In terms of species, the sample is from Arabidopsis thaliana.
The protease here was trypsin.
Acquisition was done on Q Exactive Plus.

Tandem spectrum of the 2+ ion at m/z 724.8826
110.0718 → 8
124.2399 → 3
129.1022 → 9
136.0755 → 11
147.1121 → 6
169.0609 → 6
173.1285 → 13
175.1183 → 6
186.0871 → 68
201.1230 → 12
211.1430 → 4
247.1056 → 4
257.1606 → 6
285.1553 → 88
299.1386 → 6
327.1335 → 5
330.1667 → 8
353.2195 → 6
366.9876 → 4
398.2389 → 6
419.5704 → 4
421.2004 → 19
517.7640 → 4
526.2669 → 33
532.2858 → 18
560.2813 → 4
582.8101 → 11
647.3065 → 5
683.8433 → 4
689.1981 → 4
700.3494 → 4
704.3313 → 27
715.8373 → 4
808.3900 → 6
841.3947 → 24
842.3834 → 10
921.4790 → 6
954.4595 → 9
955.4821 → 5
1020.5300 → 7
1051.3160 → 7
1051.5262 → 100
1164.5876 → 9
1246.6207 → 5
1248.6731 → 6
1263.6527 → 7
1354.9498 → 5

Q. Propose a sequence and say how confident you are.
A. GQVLPIHGDGSNVR (firm, 99%)

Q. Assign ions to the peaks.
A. 110.0718 -> imm(H), 169.0609 -> b2-NH3, 175.1183 -> y1, 186.0871 -> b2, 211.1430 -> internal-LP, 257.1606 -> a3, 285.1553 -> b3, 398.2389 -> b4, 421.2004 -> y8++, 526.2669 -> y10++, 532.2858 -> y5, 582.8101 -> y11++, 647.3065 -> y6, 704.3313 -> y7, 841.3947 -> y8, 1051.5262 -> y10

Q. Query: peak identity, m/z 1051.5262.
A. m/z 1051.5262, ion y10, the last 10 residues (PIHGDGSNVR), charge 1+.

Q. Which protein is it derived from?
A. Trifunctional UDP-glucose 4,6-dehydratase/UDP-4-keto-6-deoxy-D-glucose 3,5-epimerase/UDP-4-keto-L-rhamnose-reductase RHM1 (RHM1, Q9SYM5), residues 210 to 223.

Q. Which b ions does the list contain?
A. b2, b3 and b4.